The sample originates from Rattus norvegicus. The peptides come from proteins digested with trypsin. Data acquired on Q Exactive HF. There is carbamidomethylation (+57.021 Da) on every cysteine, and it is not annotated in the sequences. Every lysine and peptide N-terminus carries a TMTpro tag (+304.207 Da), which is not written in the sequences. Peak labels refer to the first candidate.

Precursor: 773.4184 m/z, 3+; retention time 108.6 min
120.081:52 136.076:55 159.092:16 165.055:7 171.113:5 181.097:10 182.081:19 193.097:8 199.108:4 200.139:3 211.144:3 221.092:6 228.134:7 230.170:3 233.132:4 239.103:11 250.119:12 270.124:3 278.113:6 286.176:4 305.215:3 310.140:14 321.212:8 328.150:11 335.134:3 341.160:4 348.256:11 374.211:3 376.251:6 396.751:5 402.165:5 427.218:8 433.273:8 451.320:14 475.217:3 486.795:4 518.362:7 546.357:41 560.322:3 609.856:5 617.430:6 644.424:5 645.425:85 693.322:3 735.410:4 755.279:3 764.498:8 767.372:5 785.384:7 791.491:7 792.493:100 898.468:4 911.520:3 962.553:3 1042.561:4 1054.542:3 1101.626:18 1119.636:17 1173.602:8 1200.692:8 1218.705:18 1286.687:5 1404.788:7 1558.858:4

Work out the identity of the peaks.
792.493 b5 | 645.425 b4 | 136.076 immonium Y | 120.081 immonium F | 546.357 b3 | 182.081 y1 | 1101.626 b8-H2O | 1218.705 b9 | 1119.636 b8 | 159.092 immonium W | 310.140 internal-PTE-H2O | 250.119 internal-NY-CO | 239.103 y2 | 328.150 internal-PTE | 348.256 a1 | 181.097 internal-PT-H2O | 427.218 internal-PTEV | 433.273 b2 | 764.498 a5 | 1200.692 b9-H2O | 228.134 internal-LN | 1404.788 b10 | 518.362 a3 | 617.430 a4 | 278.113 internal-NY | 376.251 b1 | 221.092 y2-H2O | 402.165 y3 | 171.113 internal-GL | 1558.858 b12-H2O | 199.108 internal-PT | 286.176 internal-TAL | 200.139 internal-LN-CO | 475.217 internal-FPTE | 335.134 internal-NYG | 305.215 tag ion

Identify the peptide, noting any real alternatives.
  AGLVFPTEVWTALLNYGY - confident

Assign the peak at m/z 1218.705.
What appears at m/z 1218.705 is b9, namely the first 9 residues (AGLVFPTEV), charge 1+.